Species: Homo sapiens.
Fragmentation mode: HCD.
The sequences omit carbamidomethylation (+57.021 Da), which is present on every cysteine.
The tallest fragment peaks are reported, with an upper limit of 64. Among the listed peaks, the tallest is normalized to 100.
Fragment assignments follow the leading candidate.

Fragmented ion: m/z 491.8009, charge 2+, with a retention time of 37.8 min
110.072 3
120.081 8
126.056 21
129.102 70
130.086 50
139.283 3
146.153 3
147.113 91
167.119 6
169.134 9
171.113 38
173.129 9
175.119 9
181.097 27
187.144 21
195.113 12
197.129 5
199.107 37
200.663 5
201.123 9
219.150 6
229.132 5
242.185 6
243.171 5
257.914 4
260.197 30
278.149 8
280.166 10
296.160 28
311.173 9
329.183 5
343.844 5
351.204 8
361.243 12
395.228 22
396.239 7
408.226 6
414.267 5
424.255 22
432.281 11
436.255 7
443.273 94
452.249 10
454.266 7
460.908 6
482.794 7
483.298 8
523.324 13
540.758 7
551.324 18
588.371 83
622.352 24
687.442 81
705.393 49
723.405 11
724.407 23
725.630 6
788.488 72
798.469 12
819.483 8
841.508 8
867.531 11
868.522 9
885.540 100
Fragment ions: 885.540 [y9], 443.273 [y9^2+], 147.113 [y1], 588.371 [y6], 687.442 [y7], 788.488 [y8], 129.102 [y1-H2O], 130.086 [y1-NH3], 705.393 [b8-H2O], 171.113 [VA internal], 199.107 [PT internal], 260.197 [y2], 296.160 [b3], 181.097 [PT-H2O internal], 622.352 [b7], 424.255 [a5], 395.228 [b4], 551.324 [b6], 523.324 [a6], 195.113 [b2], 361.243 [y3], 867.531 [y9-H2O], 723.405 [b8], 432.281 [y4], 452.249 [b5], 868.522 [y9-NH3], 201.123 [TV internal], 173.129 [TV-CO internal], 278.149 [b3-H2O], 483.298 [prec-H2O^2+ isotope], 482.794 [prec-H2O^2+], 454.266 [PTVGV internal], 167.119 [a2], 242.185 [y2-H2O], 243.171 [y2-NH3], 329.183 [GVAT internal], 414.267 [y4-H2O]
Match: PPTVGVATLK, 0.99
PTMs: none
Mass error: +1.4 ppm
Share of listed intensity explained: 83%
Source protein: V-set and immunoglobulin domain-containing protein 2 (VSIG2, Q96IQ7)
Position in protein: 98-107
Protein's organism: Homo sapiens
Neutral mass: 981.587 Da